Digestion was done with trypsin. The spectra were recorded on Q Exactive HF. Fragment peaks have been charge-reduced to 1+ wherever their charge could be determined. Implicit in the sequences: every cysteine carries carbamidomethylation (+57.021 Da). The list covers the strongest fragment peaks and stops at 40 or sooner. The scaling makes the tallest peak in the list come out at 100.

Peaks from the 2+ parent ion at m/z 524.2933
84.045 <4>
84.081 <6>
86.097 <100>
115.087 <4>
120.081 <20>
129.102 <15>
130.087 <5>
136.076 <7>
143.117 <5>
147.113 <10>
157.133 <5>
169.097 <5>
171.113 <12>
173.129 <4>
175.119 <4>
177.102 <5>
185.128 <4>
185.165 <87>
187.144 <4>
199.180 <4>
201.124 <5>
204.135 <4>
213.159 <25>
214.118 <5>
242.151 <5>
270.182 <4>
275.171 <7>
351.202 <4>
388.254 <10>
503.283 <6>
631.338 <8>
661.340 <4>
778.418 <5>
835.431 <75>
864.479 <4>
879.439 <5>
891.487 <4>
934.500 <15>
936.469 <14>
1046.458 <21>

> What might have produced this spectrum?
LVGFQDLGAK
P(correct): 0.99

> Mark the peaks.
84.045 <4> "immonium Q-NH3"
84.081 <6> "immonium K-NH3"
86.097 <100> "immonium L/I"
115.087 <4> "?"
120.081 <20> "immonium F"
129.102 <15> "y1-H2O"
130.087 <5> "y1-NH3"
136.076 <7> "?"
143.117 <5> "int(LG-CO)"
147.113 <10> "y1"
157.133 <5> "?"
169.097 <5> "?"
171.113 <12> "int(LG)"
173.129 <4> "?"
175.119 <4> "?"
177.102 <5> "?"
185.128 <4> "?"
185.165 <87> "a2"
187.144 <4> "?"
199.180 <4> "?"
201.124 <5> "y2-NH3"
204.135 <4> "?"
213.159 <25> "b2"
214.118 <5> "?"
242.151 <5> "int(LGA)"
270.182 <4> "b3"
275.171 <7> "y3"
351.202 <4> "?"
388.254 <10> "y4"
503.283 <6> "y5"
631.338 <8> "y6"
661.340 <4> "?"
778.418 <5> "?"
835.431 <75> "y8"
864.479 <4> "?"
879.439 <5> "?"
891.487 <4> "?"
934.500 <15> "y9"
936.469 <14> "?"
1046.458 <21> "?"

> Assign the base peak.
The peak at m/z 86.097 comes from immonium L/I, that is, the immonium ion of leucine or isoleucine.